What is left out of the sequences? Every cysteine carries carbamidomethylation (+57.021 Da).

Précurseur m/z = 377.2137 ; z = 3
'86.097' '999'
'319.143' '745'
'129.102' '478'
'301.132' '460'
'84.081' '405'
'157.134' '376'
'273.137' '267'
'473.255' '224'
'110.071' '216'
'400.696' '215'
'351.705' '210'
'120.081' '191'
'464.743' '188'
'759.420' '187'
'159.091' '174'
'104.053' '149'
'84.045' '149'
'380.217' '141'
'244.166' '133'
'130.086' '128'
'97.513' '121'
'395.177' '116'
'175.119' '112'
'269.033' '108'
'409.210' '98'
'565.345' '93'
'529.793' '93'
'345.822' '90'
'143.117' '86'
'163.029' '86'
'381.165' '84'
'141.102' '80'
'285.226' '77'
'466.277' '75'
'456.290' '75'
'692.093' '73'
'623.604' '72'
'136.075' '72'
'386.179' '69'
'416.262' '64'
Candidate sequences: {"ALWGHVYRK": 0.99}
Chemical formula: C54H80N16O11
Calculated mass: 1128.6192 Da
Precursor error: +0.0 ppm
Cleavages seen: 6 of 8
Precursor neutral mass: 1128.619 Da
Order not fixed by the main ion series: Y7-K9
Peaks accounted for: 86.097 (imm(L/I)); 129.102 (y1-H2O+); 84.081 (imm(K-NH3)); 157.134 (a2+); 473.255 (y7++); 110.071 (imm(H)); 351.705 (y5++); 464.743 (y7-NH3++); 759.420 (y6+); 159.091 (imm(W)); 380.217 (y6++); 130.086 (y1-NH3+); 565.345 (y4+); 529.793 (y8++); 381.165 (int WGH); 466.277 (y3+); 136.075 (imm(Y))

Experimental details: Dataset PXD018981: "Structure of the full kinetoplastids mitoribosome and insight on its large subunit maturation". The study's record names Leishmania tarentolae and Trypanosoma cruzi cruzi. Enzyme: trypsin. Spectra were acquired on Q Exactive.